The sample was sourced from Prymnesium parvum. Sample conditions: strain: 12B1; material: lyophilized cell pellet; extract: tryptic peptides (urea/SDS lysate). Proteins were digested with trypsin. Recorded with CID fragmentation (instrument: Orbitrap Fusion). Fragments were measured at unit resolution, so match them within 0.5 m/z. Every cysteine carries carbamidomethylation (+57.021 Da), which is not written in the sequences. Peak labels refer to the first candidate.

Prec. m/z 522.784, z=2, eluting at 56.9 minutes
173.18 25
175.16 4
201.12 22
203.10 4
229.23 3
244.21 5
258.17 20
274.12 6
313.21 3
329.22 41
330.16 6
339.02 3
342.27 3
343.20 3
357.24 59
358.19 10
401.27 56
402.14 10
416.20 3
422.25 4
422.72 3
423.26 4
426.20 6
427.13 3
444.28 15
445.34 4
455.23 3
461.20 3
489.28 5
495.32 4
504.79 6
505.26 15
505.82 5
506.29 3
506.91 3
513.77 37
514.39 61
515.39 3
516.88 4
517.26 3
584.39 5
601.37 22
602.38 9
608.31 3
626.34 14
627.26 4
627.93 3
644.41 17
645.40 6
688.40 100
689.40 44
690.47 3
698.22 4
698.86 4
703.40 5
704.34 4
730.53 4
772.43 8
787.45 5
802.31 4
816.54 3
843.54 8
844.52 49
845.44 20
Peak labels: a2 173.18 | y1 175.16 | b2 201.12 | b3 258.17 | a4 329.22 | b4 357.24 | b4 isotope 358.19 | y3 401.27 | y3 isotope 402.14 | b5-H2O 426.20 | b5 444.28 | b5 isotope 445.34 | parent-H2O++ 513.77 | y5-NH3 584.39 | y5 601.37 | y5 isotope 602.38 | b7-H2O 626.34 | b7-H2O isotope 627.26 | b7 644.41 | b7 isotope 645.40 | y6 688.40 | y6 isotope 689.40 | y7 787.45 | y8 844.52 | y8 isotope 845.44
Shortlist:
  SLGVSSLPER | high
PTMs: none; Intensity explained: 73%; Cleavages seen: 6 of 9; Protein's organism: Prymnesium parvum; Observed mass: 1043.553 Da; Stretches of unproven order: S1-L2, S6-L7, P8-E9